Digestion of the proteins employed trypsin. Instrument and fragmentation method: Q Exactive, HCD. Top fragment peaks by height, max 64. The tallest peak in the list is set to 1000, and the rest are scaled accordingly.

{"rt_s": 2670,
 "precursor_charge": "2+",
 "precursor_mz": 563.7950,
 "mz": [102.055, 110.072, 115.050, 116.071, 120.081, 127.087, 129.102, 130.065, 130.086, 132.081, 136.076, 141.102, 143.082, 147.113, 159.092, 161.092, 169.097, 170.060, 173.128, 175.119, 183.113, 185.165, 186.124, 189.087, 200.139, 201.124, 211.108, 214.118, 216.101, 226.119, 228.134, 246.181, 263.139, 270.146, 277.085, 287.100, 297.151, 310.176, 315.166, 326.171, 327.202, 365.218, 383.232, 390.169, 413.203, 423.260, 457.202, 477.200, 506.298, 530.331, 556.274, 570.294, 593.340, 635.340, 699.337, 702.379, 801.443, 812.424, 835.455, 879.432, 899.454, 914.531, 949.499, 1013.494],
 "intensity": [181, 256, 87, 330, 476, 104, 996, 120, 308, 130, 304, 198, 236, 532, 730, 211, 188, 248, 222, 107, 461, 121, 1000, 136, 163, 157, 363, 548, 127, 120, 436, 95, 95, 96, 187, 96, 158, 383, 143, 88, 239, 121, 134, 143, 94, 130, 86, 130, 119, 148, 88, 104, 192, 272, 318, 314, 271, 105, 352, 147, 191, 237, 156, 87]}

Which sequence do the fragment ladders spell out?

With a charge of 2+, the precursor at m/z 563.7950 amounts to 1125.575 Da as a neutral molecule.

y series, read from the C-terminus, beginning at water plus a proton (19.018):
y1 147.113: +128.095 = K
y2 310.176: +163.063 = Y
y3 423.260: +113.084 = L/I
y4 570.294: +147.034 = M(+15.99)
y5 699.337: +129.043 = E
y6 812.424: +113.087 = L/I
y7 899.454: +87.030 = S
y8 1013.494: +114.040 = N
Between the last y ion and the whole peptide (MH+): 113.09 = L/I

b series, read from the N-terminus, starting from a proton (1.007):
b2 228.134: +227.127 = a mass that would fit A + R, or L/I + N, or Q + V
b3 315.166: +87.032 = S

Peptide matched to the spectrum: LNSIEM[Oxidation]IYK, computed mass 1125.574 Da. These steps cannot tell L from I.

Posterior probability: 99%
Fragment assignments:
imm(E) 102.055
y1-H2O 129.102
y1-NH3 130.086
imm(Y) 136.076
y1 147.113
a2 200.139
b2-NH3 211.108
b2 228.134
y2 310.176
b3 315.166
internal IEM[Oxidation] 390.169
y3 423.260
internal SIEM[Oxidation] 477.200
y4-CH4SO 506.298
y4 570.294
y5-CH4SO 635.340
y5 699.337
y6 812.424
y7-CH4SO 835.455
y7 899.454
y8-CH4SO 949.499
y8 1013.494